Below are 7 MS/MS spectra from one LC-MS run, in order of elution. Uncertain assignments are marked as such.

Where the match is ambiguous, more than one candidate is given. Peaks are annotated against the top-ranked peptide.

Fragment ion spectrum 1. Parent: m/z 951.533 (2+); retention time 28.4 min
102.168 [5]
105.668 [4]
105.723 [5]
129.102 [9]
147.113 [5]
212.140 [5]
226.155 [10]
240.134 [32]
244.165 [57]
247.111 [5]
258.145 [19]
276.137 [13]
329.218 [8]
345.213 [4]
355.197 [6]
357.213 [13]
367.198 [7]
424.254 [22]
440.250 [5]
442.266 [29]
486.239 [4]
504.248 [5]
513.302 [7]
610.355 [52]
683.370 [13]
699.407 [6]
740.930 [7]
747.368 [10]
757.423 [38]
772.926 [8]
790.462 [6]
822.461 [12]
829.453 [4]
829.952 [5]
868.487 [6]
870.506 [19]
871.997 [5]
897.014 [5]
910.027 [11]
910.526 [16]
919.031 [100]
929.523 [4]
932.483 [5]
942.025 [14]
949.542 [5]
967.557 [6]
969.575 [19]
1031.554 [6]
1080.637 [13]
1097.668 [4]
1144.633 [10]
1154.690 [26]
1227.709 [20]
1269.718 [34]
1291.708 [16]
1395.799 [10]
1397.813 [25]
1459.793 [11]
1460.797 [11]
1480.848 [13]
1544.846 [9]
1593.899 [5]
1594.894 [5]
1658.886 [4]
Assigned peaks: y1 147.113; y2 244.165; y3 345.213; y4 442.266; y5 513.302; y6 610.355; y7 757.423; y8 870.506; y9 969.575; y10 1097.668; y11 1154.690; y12 1269.718; y13 1397.813; y13^2 699.407; y14 1544.846; y14^2 772.926; y15^2 822.461; y16^2 871.997; b3 258.145; b4 357.213; b5 504.248; b7 747.368; b9 932.483; b10 1031.554; b11 1144.633; b12 1291.708; b14 1459.793; b16^2 829.453; y1-H2O 129.102; y2-H2O 226.155; y4-H2O 424.254; y10-NH3 1080.637; y14-CH4SO 1480.848; y14-CH4SO^2 740.930; y15-CH4SO^2 790.462; b3-H2O 240.134; b5-CH4SO 440.250; b5-H2O 486.239; b7-CH4SO 683.370; b9-CH4SO 868.487; b10-CH4SO 967.557; b12-CH4SO 1227.709; b14-CH4SO 1395.799; b16-CH4SO 1593.899; a4 329.218; parent-CH4SO^2 919.031; parent-H2O^2 942.025; int. VM[Oxidation] 247.111; int. M[Oxidation]K 276.137; int. PAPT 367.198; b16^2 isotope 829.952; b14 isotope 1460.797; b16-CH4SO isotope 1594.894
Match: GTVVM[Oxidation]KDGKVIFPAPTPK isolated at M+1
Confidence in the match: 0.99
Calculated mass: 1900.0492 Da
Matched intensity: 92%
From protein: NAD(P) transhydrogenase, mitochondrial (NNT, Q13423)

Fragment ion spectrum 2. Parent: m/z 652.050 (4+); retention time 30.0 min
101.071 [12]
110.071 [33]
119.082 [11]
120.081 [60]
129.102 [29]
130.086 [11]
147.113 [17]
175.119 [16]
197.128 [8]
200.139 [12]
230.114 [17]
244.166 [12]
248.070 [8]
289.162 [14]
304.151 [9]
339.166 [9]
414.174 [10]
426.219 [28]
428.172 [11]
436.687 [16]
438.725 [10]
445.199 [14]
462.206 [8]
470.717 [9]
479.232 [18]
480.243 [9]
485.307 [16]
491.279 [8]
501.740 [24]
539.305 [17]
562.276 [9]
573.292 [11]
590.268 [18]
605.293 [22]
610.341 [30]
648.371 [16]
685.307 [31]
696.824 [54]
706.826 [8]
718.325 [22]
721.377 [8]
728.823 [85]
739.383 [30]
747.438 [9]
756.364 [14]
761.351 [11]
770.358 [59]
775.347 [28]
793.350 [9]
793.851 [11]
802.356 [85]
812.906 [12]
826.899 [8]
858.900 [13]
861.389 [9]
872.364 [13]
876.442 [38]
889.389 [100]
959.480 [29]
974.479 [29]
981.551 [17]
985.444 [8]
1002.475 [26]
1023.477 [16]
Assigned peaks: y1 175.119; y2 289.162; y3 426.219; y4 539.305; y5 610.341; y6 739.383; y7 876.442; y7^2 438.725; y8 1023.477; y10^2 605.293; y11^2 685.307; y12^2 728.823; y13^2 802.356; y14^2 858.900; b3 462.206; b4 590.268; b5 718.325; b6 775.347; b7 889.389; b7^2 445.199; b8 1002.475; b8^2 501.740; y6-H2O 721.377; y8-CH4SO 959.480; y10-CH4SO^2 573.292; y12-CH4SO^2 696.824; y13-CH4SO^2 770.358; y13-H2O^2 793.350; y13-NH3^2 793.851; y14-CH4SO^2 826.899; b7-NH3 872.364; b7-NH3^2 436.687; b8-NH3 985.444; a4 562.276; a7 861.389; a8 974.479; int. SC[Carbamidomethyl] 248.070; imm(Q) 101.071; imm(H) 110.071; imm(F) 120.081
Match: SRW[Dioxidation]QQGNIFSC[Carbamidomethyl]SVM[Oxidation]HEALHNR
Confidence in the match: 0.85
Other possibilities: anything else (prob. 0.15)
Calculated mass: 2604.1710 Da
Matched intensity: 78%
From protein: Immunoglobulin heavy constant gamma 3 (IGHG3, P01860)

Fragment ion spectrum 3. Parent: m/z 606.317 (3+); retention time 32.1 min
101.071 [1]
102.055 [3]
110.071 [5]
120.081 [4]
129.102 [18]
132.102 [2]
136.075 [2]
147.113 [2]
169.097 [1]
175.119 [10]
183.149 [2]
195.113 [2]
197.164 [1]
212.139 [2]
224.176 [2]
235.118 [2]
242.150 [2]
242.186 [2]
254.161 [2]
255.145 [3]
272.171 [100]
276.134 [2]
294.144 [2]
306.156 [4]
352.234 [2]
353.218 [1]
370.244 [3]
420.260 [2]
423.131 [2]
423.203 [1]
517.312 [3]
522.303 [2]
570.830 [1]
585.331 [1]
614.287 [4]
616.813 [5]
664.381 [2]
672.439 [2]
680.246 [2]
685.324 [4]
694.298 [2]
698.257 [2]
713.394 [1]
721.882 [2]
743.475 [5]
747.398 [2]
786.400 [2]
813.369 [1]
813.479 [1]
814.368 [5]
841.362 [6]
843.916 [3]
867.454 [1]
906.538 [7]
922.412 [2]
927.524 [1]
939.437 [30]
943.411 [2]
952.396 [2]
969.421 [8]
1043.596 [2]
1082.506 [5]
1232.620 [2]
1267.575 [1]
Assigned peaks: y1 132.102; b2^2 129.102; b3 420.260; b4 517.312; b9 1232.620; b9^2 616.813; b11^2 721.882; b12^2 786.400; imm(Q) 101.071; imm(E) 102.055; imm(H) 110.071; imm(Y) 136.075
Match: KKYPYW[Trp->Kynurenin]PHQPIENL
Confidence in the match: 0.70
Other possibilities: anything else (prob. 0.30)

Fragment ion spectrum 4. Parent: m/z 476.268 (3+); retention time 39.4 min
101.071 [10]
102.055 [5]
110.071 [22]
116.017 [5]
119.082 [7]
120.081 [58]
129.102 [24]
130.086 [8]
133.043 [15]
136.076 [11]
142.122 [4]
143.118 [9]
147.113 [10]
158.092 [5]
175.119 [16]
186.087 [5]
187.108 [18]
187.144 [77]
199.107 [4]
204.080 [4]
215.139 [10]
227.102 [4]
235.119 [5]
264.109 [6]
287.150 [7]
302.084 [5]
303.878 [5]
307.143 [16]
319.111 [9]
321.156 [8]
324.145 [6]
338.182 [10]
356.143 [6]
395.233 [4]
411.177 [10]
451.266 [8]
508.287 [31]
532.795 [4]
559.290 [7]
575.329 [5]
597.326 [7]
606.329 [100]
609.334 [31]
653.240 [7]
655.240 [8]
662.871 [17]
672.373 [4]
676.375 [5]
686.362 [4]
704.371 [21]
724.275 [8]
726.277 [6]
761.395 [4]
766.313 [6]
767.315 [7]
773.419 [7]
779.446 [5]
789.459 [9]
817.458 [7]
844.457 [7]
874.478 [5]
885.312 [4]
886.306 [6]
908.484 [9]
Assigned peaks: y1 175.119; y2 338.182; y3 451.266; y4 508.287; y5 609.334; y7 779.446; y8 908.484; y9^2 532.795; y10^2 606.329; y11^2 662.871; b2 215.139; b6 704.371; b7 817.458; y1-NH3 158.092; y2-NH3 321.156; y10-H2O^2 597.326; b6-H2O 686.362; a2 187.144; a6 676.375; a7 789.459; imm(E) 102.055; imm(F) 120.081; imm(Y) 136.076
Match: TLFREGITGLYR isolated at M+1
Confidence in the match: 0.99
Calculated mass: 1424.7776 Da
Matched intensity: 59%
From protein: Mitochondrial carnitine/acylcarnitine carrier protein (SLC25A20, O43772)

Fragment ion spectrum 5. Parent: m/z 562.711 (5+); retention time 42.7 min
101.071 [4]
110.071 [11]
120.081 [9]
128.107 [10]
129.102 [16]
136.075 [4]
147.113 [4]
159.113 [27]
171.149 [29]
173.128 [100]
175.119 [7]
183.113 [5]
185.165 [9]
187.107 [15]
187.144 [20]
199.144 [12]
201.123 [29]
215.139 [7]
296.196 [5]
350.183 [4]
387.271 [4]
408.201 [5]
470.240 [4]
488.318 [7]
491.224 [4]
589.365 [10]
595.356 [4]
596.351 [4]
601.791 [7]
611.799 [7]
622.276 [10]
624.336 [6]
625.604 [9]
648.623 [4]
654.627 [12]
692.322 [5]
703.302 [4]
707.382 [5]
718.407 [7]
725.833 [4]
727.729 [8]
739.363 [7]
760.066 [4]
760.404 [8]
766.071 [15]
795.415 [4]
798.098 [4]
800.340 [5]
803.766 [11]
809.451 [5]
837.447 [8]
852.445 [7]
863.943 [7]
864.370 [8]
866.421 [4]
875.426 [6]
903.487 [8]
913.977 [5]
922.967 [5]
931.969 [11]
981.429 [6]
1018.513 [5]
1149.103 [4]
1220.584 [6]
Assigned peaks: y1 175.119; y3 387.271; y4 488.318; y5 589.365; y6 718.407; y8 903.487; y9 1018.513; y10 1220.584; y13^2 795.415; y14^2 863.943; y19^3 727.729; y20^3 766.071; y21^3 803.766; y22^3 837.447; b2 201.123; y10-H2O^2 601.791; b2-H2O 183.113; a2 173.128; int. TL-CO 187.144; int. TL 215.139; imm(Q) 101.071; imm(H) 110.071
Match: SIVTLDGGKLVHLQKW[Oxidation]DGQETTLVR
Confidence in the match: 0.90
Calculated mass: 2808.5134 Da
Matched intensity: 48%
From protein: Fatty acid-binding protein, heart (FABP3, P05413)

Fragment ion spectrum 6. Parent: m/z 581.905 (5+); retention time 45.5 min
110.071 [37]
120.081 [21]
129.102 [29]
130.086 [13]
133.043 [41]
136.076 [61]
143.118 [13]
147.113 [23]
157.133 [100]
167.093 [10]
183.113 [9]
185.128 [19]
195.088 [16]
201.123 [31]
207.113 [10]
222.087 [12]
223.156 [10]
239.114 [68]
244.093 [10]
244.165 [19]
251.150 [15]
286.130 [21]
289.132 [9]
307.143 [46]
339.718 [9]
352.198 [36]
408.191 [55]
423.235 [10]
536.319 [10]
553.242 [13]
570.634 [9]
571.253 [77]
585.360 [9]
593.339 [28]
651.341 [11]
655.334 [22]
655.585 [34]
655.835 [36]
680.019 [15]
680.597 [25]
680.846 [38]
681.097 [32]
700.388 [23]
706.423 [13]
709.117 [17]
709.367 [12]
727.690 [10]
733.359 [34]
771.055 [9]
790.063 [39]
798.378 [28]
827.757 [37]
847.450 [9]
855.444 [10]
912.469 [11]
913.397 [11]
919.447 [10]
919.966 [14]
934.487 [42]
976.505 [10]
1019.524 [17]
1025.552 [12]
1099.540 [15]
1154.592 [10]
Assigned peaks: y1 147.113; y2 307.143; y3 408.191; y4 571.253; y4^2 286.130; y7 798.378; y18^2 1019.524; y18^3 680.019; y19^2 1099.540; y19^3 733.359; y20^3 771.055; y21^3 790.063; y22^3 827.757; b2 185.128; b4 423.235; b5 536.319; b6 593.339; b7 706.423; y1-H2O 129.102; y1-NH3 130.086; y2-H2O 289.132; y4-H2O 553.242; a2 157.133; int. SL-H2O 183.113; int. SL 201.123; int. HL-CO 223.156; int. TH 239.114; int. HL 251.150; int. LTH 352.198; imm(H) 110.071; imm(F) 120.081; imm(C(cam)) 133.043; imm(Y) 136.076
Match: ALTHLGIC[Carbamidomethyl]SLEIRKPGPFDGGIYTC[Carbamidomethyl]K isolated at M+2
Confidence in the match: 0.90
Calculated mass: 2902.4834 Da
Matched intensity: 66%
From protein: Myosin-binding protein H-like (MYBPHL, A2RUH7)

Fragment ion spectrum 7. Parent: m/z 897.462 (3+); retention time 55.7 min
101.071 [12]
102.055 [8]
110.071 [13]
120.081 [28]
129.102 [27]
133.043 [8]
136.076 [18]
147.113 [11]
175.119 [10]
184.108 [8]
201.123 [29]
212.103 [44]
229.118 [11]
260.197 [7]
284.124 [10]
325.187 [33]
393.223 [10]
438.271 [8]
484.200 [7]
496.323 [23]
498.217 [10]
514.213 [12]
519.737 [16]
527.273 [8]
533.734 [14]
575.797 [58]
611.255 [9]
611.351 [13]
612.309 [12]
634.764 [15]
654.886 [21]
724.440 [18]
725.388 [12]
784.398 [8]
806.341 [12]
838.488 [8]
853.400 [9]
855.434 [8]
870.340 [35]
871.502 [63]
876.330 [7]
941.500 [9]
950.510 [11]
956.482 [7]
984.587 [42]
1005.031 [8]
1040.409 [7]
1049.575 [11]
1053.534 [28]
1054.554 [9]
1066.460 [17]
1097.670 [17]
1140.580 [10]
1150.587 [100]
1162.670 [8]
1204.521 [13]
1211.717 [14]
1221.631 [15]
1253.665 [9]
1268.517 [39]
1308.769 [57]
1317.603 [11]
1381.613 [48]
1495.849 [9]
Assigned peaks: y1 147.113; y2 260.197; y4 496.323; y5 611.351; y6 724.440; y7 871.502; y8 984.587; y9 1097.670; y10 1211.717; y11 1308.769; y11^2 654.886; b2 229.118; b7 870.340; b8^2 484.200; b9 1066.460; b9^2 533.734; b11 1268.517; b11^2 634.764; b12 1381.613; b15^2 853.400; y1-H2O 129.102; b7-CH4SO 806.341; b11-CH4SO 1204.521; b12-CH4SO 1317.603; a2 201.123; int. PN-CO 184.108; int. PN 212.103; int. LPN 325.187; int. LPNL 438.271; imm(Q) 101.071; imm(H) 110.071; imm(F) 120.081
Match: DIQNM[Oxidation]HDPVSDLPNLLFLDHVLK isolated at M+1
Confidence in the match: 0.98
Calculated mass: 2688.3581 Da
Matched intensity: 60%
From protein: Nebulette (NEBL, O76041)

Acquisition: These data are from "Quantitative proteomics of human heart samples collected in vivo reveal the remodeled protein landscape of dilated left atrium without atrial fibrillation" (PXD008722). Source species: Homo sapiens. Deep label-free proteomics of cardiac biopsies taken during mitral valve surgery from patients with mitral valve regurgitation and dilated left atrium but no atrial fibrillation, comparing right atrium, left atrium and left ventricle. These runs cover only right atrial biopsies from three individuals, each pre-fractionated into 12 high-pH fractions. Peptides were produced with trypsin as the protease. Data were collected with HCD fragmentation on Q Exactive.